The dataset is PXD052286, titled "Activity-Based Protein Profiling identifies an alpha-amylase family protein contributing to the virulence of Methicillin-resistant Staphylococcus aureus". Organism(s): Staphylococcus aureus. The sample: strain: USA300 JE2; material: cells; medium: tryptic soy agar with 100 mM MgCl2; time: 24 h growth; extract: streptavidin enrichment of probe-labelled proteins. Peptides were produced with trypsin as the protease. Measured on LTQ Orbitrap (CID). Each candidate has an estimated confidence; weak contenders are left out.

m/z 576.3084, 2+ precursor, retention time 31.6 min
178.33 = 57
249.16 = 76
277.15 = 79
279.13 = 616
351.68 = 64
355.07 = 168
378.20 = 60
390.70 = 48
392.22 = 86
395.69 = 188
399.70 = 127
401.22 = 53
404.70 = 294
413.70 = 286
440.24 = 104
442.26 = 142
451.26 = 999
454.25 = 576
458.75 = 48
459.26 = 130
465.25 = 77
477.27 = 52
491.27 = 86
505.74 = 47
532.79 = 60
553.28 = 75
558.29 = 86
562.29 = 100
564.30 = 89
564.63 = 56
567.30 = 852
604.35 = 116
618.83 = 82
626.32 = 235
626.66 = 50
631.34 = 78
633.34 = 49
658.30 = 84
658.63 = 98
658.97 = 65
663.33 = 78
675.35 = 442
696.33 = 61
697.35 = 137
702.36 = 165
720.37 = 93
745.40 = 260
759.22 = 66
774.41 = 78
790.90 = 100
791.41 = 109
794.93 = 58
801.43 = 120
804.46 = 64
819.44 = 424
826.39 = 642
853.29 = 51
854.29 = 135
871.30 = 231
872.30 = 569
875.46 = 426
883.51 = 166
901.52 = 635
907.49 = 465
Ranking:
1. LYTVPWGTSK (90%)
Modified residues: none
Formula: C55H82N12O15
Share of listed intensity explained: 19%
Bond coverage: 4 of 9
Precursor neutral mass: 1150.602 Da
Fragment assignments: 392.22 is y4, 675.35 is y6, 774.41 is y7, 875.46 is y8, 277.15 is b2, 378.20 is b3, 477.27 is b4, 459.26 is b4-18, 249.16 is a2, 567.30 is parent-18^2